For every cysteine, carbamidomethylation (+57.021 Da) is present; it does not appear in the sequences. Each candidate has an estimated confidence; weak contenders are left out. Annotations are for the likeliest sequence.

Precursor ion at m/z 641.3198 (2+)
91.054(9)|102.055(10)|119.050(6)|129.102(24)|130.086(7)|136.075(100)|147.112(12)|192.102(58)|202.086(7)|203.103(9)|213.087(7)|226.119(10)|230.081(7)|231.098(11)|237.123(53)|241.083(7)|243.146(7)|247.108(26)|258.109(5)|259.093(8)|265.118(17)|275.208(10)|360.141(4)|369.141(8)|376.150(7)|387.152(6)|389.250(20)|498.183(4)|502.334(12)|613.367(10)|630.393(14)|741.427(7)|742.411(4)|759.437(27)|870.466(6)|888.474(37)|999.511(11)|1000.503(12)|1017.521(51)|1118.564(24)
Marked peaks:
y1	147.11
y4	502.33
y6	759.44
y7	888.47
b2	231.10
y1-H2O	129.10
y1-NH3	130.09
y5-H2O	613.37
y6-H2O	741.43
y6-NH3	742.41
y7-H2O	870.47
b2-H2O	213.09
b3-H2O	376.15
a2	203.10
int EQE-H2O	369.14
int EQE	387.15
immonium E	102.06
immonium Y	136.08
Match: TEYEQEVKQK, probability 98%
Modified residues: none | Chemical formula: C55H88N14O21 | Calculated monoisotopic mass: 1280.6248 Da | Mass error: +0.2 ppm | Explained intensity: 45% | Backbone bonds with an ion: 5 of 9 | Species: Schistosoma mansoni | Order not shown by the fragments: T1-E2, Q5-E6, V7-Q9

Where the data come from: Species sampled: Schistosoma mansoni. The sample: material: esophageal fragment; time: adult, 45 days after mouse infection. Protease for the digest: trypsin.